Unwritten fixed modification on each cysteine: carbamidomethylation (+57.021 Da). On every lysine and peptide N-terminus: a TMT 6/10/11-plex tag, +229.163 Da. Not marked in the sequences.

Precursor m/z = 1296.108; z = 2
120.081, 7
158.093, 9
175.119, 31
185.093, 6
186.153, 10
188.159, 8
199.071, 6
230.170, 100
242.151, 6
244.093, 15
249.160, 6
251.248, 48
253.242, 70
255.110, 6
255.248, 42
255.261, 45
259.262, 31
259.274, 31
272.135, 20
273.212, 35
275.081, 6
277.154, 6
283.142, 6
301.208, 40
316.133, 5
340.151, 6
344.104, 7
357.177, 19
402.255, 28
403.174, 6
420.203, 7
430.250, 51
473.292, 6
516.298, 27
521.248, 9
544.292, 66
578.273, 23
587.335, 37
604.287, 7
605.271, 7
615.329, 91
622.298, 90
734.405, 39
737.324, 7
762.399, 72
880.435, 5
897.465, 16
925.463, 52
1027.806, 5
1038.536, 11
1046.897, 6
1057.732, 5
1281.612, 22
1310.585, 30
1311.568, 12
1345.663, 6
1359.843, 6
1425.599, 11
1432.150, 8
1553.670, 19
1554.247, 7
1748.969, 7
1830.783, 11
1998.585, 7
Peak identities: 120.081: imm. F; 158.093: y1-NH3; 175.119: y1; 230.170: cleaved tag; 242.151: internal LQ; 244.093: internal EN; 249.160: internal YL-CO; 272.135: y2-NH3; 273.212: a1; 275.081: internal CN; 277.154: internal YL; 301.208: b1; 357.177: internal LQD; 402.255: a2; 403.174: y3-NH3; 420.203: y3; 430.250: b2; 516.298: a3; 521.248: y4; 544.292: b3; 587.335: a4; 604.287: y5-H2O; 605.271: y5-NH3; 615.329: b4; 622.298: y5; 734.405: a5; 737.324: y6; 762.399: b5; 897.465: a6; 925.463: b6; 1038.536: b7; 1310.585: y11; 1425.599: y12; 1553.670: y13
Putative IDs:
1) AENAFYLQDICNSVDTTMNR, almost certain
Molecular formula: C106[13C]4H172N29[15N]O38S2
Backbone bonds with an ion: 14 of 19
From protein: VWFD domain-containing protein (MGAL_10B092382A, A0A8B6HNF8)
Taxon: Mytilus galloprovincialis
Precursor neutral mass: 2590.201 Da
Residues the ladder does not order: I10-V14, M18-N19

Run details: Sample origin: Mytilus galloprovincialis. Sample details: material: oocytes; multiplexed conditions: seawater control, DMSO 1.5 M, ethylene glycol 1.5 M, each cryoprotectant with flash freezing or monitored slow freezing; fraction: 4. Proteins were proteolysed with trypsin. The mass spectrometer was LTQ Orbitrap Elite.